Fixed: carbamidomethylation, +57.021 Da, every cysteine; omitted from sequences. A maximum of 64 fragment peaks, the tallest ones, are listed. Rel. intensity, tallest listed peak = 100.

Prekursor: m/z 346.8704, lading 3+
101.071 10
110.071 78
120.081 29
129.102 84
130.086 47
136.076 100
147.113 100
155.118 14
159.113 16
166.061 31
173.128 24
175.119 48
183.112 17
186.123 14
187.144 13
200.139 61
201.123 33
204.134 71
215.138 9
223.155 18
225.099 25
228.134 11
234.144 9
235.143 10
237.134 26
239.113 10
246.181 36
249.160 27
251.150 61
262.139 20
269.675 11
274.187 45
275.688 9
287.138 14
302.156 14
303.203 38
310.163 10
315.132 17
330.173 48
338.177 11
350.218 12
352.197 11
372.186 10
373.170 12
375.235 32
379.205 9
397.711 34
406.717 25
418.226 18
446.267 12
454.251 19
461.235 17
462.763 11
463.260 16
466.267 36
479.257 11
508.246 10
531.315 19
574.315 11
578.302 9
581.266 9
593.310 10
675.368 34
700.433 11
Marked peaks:
147.11	y1
262.14	y2
461.24	y4
574.32	y5
675.37	y6
406.72	y7++
463.26	y8++
129.10	y1-H2O
130.09	y1-NH3
372.19	y3-H2O
373.17	y3-NH3
397.71	y7-H2O++
454.25	y8-H2O++
315.13	internal AQD
352.20	internal LHT
101.07	Imm-Q
110.07	Imm-H
Top candidate: ILHTLAQDK
How sure: 0.99
Formula: C46H79N13O14
Calculated monoisotopic mass: 1037.5869 Da
Precursor mass error: +2.3 ppm
Explained intensity: 33%
Bonds covered: 7 of 8
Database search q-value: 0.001
Precursor neutral mass: 1037.589 Da
Residues the ladder does not order: A6-Q7

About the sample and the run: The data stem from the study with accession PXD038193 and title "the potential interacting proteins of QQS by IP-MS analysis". The sample analysed here came from Arabidopsis thaliana. Experimental condition: material: anthers; time: flower stage 12-15; genotype: QQS overexpression (35S:QQS-Flag); extract: anti-FLAG immunoprecipitation. Digest: trypsin. Acquisition details: instrument LTQ, fragmentation HCD.